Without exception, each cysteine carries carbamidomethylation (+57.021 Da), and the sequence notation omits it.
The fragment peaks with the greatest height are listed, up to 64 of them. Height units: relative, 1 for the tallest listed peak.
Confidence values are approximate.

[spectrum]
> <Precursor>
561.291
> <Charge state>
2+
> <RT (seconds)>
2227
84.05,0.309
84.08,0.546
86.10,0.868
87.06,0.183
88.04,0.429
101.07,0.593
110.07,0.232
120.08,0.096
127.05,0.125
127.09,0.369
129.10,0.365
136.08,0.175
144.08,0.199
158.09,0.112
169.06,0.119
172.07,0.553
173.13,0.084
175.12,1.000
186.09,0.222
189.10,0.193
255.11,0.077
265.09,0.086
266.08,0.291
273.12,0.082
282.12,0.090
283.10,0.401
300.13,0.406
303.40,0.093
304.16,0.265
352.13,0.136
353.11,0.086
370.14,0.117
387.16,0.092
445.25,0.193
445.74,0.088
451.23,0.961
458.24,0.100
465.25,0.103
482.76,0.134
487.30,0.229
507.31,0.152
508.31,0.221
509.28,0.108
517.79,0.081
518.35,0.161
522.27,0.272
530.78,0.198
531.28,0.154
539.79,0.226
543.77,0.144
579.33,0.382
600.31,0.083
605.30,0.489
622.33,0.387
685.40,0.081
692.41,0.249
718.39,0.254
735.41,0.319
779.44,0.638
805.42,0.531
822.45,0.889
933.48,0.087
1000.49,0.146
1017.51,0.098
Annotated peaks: 175.12 = y1 | 304.16 = y2 | 451.23 = y3 | 622.33 = y4 | 735.41 = y5 | 822.45 = y6 | 172.07 = b2 | 300.13 = b3 | 387.16 = b4 | 158.09 = y1-NH3 | 605.30 = y4-NH3 | 718.39 = y5-NH3 | 805.42 = y6-NH3 | 933.48 = y7-NH3 | 282.12 = b3-H2O | 283.10 = b3-NH3 | 370.14 = b4-NH3 | 87.06 = a1 | 144.08 = a2 | 186.09 = internal GQ | 255.11 = internal GQS-H2O | 273.12 = internal GQS | 84.05 = immonium E-H2O | 86.10 = immonium L/I | 101.07 = immonium Q | 120.08 = immonium F
Proposed sequence: NGQSLK(carb)FER (prob. 0.90)
Mods: carbamylation on K6
Formula: C47H76N16O16
Calculated monoisotopic mass: 1120.5625 Da
Bond coverage: 7 of 8
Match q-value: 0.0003

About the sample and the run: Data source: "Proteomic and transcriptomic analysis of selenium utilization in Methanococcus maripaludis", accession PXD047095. The sample was prepared from Methanococcus maripaludis. Conditions of this sample: strain: JJ (DSM 2067); genome: CP026606; material: cells; medium: McSe medium. The proteins were cleaved with trypsin. Tandem mass spectra were obtained on Q Exactive by means of HCD fragmentation.